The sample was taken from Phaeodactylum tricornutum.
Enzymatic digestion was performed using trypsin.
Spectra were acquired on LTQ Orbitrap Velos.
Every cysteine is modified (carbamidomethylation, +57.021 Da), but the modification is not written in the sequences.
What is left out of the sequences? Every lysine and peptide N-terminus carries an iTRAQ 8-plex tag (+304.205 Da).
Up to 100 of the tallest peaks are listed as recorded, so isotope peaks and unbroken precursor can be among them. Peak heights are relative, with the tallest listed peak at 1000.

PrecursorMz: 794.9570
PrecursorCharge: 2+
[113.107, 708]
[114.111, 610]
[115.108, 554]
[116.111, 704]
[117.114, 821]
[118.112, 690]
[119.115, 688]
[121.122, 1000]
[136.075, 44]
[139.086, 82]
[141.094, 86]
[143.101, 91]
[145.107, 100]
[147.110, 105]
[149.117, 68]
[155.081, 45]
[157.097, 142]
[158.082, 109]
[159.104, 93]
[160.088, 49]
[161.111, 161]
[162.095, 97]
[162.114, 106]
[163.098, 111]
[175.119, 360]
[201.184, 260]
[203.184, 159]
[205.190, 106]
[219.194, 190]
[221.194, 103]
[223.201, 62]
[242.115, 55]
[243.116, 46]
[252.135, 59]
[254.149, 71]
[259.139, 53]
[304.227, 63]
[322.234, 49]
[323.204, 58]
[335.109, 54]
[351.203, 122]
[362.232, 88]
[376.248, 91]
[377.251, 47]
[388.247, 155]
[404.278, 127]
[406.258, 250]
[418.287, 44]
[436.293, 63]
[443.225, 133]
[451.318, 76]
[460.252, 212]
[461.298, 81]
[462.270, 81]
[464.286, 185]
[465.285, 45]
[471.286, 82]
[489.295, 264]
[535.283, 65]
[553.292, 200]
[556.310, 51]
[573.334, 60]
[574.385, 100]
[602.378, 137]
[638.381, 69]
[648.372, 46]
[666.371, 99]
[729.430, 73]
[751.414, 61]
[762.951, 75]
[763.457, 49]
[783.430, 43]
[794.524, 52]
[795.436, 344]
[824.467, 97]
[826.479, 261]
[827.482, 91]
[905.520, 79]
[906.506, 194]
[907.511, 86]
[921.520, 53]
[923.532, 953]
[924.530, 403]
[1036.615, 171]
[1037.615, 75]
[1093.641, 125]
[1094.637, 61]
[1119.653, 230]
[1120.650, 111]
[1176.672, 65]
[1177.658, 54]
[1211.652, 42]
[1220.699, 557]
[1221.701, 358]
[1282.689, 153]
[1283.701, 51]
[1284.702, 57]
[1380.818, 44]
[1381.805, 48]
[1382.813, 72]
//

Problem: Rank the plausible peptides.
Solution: TM(ox)LPPGVLPSTR
Match probability: 99%
Other possibilities: -

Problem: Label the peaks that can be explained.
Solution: 175.119 is y1, 460.252 is y4, 573.334 is y5, 729.430 is y7, 826.479 is y8, 923.532 is y9, 462.270 is y9++, 1036.615 is y10, 406.258 is b1, 553.292 is b2, 259.139 is y2-NH3, 443.225 is y4-NH3, 556.310 is y5-NH3, 905.520 is y9-H2O, 906.506 is y9-NH3, 1119.653 is y11-CH4SO, 489.295 is b2-CH4SO, 535.283 is b2-H2O, 602.378 is b3-CH4SO, 648.372 is b3-H2O, 638.381 is a3, 762.951 is precursor-CH4SO++, 252.135 is int. PPG, 254.149 is int. PGV, 351.203 is int. PPGV, 464.286 is int. PPGVL, 113.107 is tag reporter, 114.111 is tag reporter, 115.108 is tag reporter, 116.111 is tag reporter, 117.114 is tag reporter, 118.112 is tag reporter, 119.115 is tag reporter, 121.122 is tag reporter, 465.285 is int. PPGVL isotope, 763.457 is precursor-CH4SO++ isotope, 827.482 is y8 isotope, 907.511 is y9-NH3 isotope, 924.530 is y9 isotope, 1037.615 is y10 isotope, 1120.650 is y11-CH4SO isotope

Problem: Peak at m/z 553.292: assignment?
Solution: m/z 553.292 is labelled b2, which refers to the first 2 residues (TM), charge 1+.

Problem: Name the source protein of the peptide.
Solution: NADH:ubiquinone oxidoreductase intermediate-associated protein 30 domain-containing protein (PTTT1_LOCUS7131, A0A8J9S0T5), residues 74 to 85.

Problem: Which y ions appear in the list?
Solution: y1, y4, y5, y7, y8, y9 and y10.

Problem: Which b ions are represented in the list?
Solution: b1 and b2.